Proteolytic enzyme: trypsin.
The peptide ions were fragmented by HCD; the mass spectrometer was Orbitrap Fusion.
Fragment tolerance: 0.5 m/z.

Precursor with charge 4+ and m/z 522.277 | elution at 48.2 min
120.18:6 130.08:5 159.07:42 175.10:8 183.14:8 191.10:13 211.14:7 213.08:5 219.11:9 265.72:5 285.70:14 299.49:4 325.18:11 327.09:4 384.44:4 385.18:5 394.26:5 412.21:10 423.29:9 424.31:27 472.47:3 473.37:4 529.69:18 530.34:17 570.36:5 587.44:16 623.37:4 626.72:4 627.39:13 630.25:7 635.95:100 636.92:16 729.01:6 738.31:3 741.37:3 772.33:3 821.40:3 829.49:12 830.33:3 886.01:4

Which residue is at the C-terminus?
It is arginine (R).

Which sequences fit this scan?
FAPLNSWPDNVSLDKARR, confident

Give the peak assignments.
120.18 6 unassigned
130.08 5 unassigned
159.07 42 immonium W
175.10 8 y1
183.14 8 unassigned
191.10 13 a2
211.14 7 unassigned
213.08 5 unassigned
219.11 9 b2
265.72 5 y4^2
285.70 14 unassigned
299.49 4 unassigned
325.18 11 unassigned
327.09 4 unassigned
384.44 4 unassigned
385.18 5 y3-NH3
394.26 5 unassigned
412.21 10 unassigned
423.29 9 y7^2
424.31 27 y11^3
472.47 3 unassigned
473.37 4 unassigned
529.69 18 y9^2
530.34 17 y4
570.36 5 unassigned
587.44 16 y10^2
623.37 4 unassigned
626.72 4 unassigned
627.39 13 y5-H2O or y11-NH3^2
630.25 7 b6
635.95 100 y11^2
636.92 16 unassigned
729.01 6 y12^2
738.31 3 unassigned
741.37 3 y6-NH3
772.33 3 y13^2
821.40 3 unassigned
829.49 12 y14^2
830.33 3 unassigned
886.01 4 y15^2

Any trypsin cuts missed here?
2 found, after K15 and R17.